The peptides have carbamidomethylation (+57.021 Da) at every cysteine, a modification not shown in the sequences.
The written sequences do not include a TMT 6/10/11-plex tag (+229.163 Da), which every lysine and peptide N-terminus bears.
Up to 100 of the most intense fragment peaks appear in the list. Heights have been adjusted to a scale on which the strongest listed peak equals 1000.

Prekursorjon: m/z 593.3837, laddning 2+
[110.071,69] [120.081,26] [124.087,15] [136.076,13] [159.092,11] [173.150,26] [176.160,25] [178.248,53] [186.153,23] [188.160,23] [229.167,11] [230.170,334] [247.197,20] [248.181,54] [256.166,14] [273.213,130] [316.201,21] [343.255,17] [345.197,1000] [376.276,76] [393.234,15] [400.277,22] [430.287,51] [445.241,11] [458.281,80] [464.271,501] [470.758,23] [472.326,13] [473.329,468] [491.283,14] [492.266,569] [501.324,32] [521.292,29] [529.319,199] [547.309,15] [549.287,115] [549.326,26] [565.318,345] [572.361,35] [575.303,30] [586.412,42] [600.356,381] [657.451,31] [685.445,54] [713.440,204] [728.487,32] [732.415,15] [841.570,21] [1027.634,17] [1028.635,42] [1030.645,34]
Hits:
1. DLAAIPK 0.50
2. DLAALPK 0.50
Leucine and isoleucine cannot be told apart here.
Measured neutral mass: 1184.753 Da
Peaks accounted for for the leading candidate:
- 230.170: whole tag
- 256.166: internal-LAA
- 345.197: b1
- 376.276: y1
- 430.287: a2
- 458.281: b2
- 473.329: y2
- 501.324: a3
- 529.319: b3
- 572.361: a4
- 586.412: y3
- 600.356: b4
- 657.451: y4
- 685.445: a5
- 713.440: b5
- 728.487: y5
- 841.570: y6

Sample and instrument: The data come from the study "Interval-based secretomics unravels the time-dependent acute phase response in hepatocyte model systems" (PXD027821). Sample organism: Homo sapiens. Conditions of this sample: material: secretome (cell culture supernatant). Enzyme used for proteolysis: trypsin. Instrument for these spectra: Q Exactive.